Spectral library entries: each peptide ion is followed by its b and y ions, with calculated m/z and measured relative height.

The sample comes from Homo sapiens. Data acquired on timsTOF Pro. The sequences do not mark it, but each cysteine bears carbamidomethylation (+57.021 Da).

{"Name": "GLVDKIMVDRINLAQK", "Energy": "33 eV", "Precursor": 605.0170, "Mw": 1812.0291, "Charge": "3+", "ms2": [[346.208, 497, "y3"], [594.332, 993, "y10++"], [626.387, 600, "b6"], [650.874, 399, "y11++"], [677.879, 999, "b12++"], [714.921, 364, "y12++"], [734.421, 468, "b13++"], [772.435, 733, "y13++"], [821.969, 468, "y14++"], [833.969, 618, "b15++"], [971.523, 323, "b9"], [1187.656, 58, "y10"], [1300.741, 237, "y11"]]}

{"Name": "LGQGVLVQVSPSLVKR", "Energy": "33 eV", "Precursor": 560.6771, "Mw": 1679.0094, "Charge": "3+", "ms2": [[299.171, 538, "b3"], [350.229, 692, "y6++"], [356.193, 999, "b4"], [455.261, 828, "b5"], [507.309, 897, "y9++"], [556.843, 905, "y10++"], [568.345, 768, "b6"], [602.398, 675, "y5"], [662.919, 572, "y12++"], [667.414, 751, "b7"], [699.451, 819, "y6"], [786.483, 819, "y7"], [885.552, 393, "y8"], [1013.610, 734, "y9"], [1112.679, 666, "y10"], [1225.763, 717, "y11"]]}

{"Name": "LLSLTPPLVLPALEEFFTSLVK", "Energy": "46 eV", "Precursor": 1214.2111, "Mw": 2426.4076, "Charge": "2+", "ms2": [[528.339, 999, "b5"], [625.392, 363, "b6"], [694.413, 474, "y6"], [835.529, 348, "b8"], [934.597, 368, "b9"], [970.524, 91, "y8"], [1047.681, 116, "b10"], [1215.771, 459, "b12"], [1380.741, 535, "y12"], [1493.825, 237, "y13"], [1592.893, 232, "y14"]]}

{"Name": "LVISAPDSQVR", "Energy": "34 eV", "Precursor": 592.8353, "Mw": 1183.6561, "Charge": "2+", "ms2": [[326.244, 254, "b3"], [413.276, 822, "b4"], [489.278, 461, "y4"], [604.305, 553, "y5"], [701.358, 530, "y6"], [772.395, 999, "y7"], [859.427, 392, "y8"], [972.511, 577, "y9"], [1071.579, 292, "y10"]]}

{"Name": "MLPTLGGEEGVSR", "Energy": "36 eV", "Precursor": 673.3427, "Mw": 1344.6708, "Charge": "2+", "ms2": [[245.132, 453, "b2"], [262.151, 375, "y2"], [418.241, 552, "y4"], [443.232, 500, "b4"], [547.283, 999, "y5"], [676.326, 579, "y6"], [733.348, 717, "y7"], [790.369, 835, "y8"], [903.453, 342, "y9"], [1004.501, 309, "y10"], [1084.534, 145, "b11"], [1101.553, 486, "y11"]]}

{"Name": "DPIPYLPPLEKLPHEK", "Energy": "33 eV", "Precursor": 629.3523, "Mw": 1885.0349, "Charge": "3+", "ms2": [[326.171, 930, "b3"], [413.214, 844, "y3"], [423.224, 947, "b4"], [510.267, 388, "y4"], [545.816, 999, "y9++"], [594.343, 879, "y10++"], [780.943, 870, "y13++"], [870.472, 77, "b15++"], [993.573, 663, "y8"], [1090.625, 190, "y9"], [1187.678, 86, "y10"], [1300.762, 336, "y11"]]}

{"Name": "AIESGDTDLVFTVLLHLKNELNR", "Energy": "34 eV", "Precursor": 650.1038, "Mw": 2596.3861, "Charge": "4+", "ms2": [[289.162, 168, "y2"], [402.246, 281, "y3"], [458.225, 41, "b5"], [625.372, 340, "y10++"], [674.907, 999, "y11++"], [725.430, 363, "y12++"], [773.426, 245, "y6"], [789.326, 200, "b8"], [798.965, 649, "y13++"], [886.510, 363, "y7"], [902.410, 209, "b9"], [905.041, 154, "y15++"], [962.554, 390, "y16++"], [1023.569, 291, "y8"], [1136.653, 223, "y9"], [1348.663, 41, "b13"]]}

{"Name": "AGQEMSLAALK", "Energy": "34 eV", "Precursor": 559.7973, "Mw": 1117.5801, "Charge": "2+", "ms2": [[331.234, 999, "y3"], [386.167, 843, "b4"], [402.271, 752, "y4"], [515.355, 532, "y5"], [602.387, 449, "y6"], [733.428, 816, "y7"], [862.470, 706, "y8"], [990.529, 550, "y9"]]}

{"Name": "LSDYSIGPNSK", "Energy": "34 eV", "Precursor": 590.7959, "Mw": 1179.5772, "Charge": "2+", "ms2": [[201.123, 263, "b2"], [234.145, 487, "y2"], [316.150, 482, "b3"], [348.188, 517, "y3"], [445.241, 422, "y4"], [502.262, 999, "y5"], [566.246, 267, "b5"], [615.346, 573, "y6"], [702.378, 439, "y7"], [736.351, 43, "b7"], [865.441, 388, "y8"], [980.468, 310, "y9"], [1067.500, 103, "y10"]]}

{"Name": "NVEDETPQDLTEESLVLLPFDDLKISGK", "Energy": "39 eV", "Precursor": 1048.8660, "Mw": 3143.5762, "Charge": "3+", "ms2": [[458.188, 690, "b4"], [560.306, 917, "y10++"], [587.231, 515, "b5"], [688.278, 999, "b6"], [1059.091, 608, "y19++"], [1119.604, 649, "y10"], [1141.501, 350, "b10"], [1229.160, 886, "y22++"], [1232.688, 731, "y11"], [1401.718, 865, "y25++"], [1466.240, 566, "y26++"]]}

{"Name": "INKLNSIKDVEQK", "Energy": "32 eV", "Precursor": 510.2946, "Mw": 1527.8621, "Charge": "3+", "ms2": [[356.229, 496, "b3"], [404.214, 740, "y3"], [430.248, 798, "y7++"], [469.313, 172, "b4"], [473.764, 999, "y8++"], [503.282, 726, "y4"], [530.785, 582, "y9++"], [618.309, 726, "y5"], [651.375, 762, "y11++"], [670.388, 410, "b6"], [746.404, 582, "y6"], [859.488, 187, "y7"], [946.520, 439, "y8"], [1060.563, 510, "y9"], [1173.647, 733, "y10"]]}

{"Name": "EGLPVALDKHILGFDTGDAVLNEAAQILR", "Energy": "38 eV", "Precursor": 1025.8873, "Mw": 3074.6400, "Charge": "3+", "ms2": [[529.346, 649, "y4"], [600.383, 641, "y5"], [671.420, 491, "y6"], [800.462, 699, "y7"], [803.435, 500, "b15++"], [914.505, 999, "y8"], [939.983, 699, "b18++"], [975.502, 549, "b19++"], [1025.036, 416, "b20++"], [1027.589, 466, "y9"], [1081.578, 791, "b21++"], [1203.121, 341, "b23++"], [1274.158, 266, "b25++"], [1340.227, 782, "y25++"], [1388.753, 566, "y26++"]]}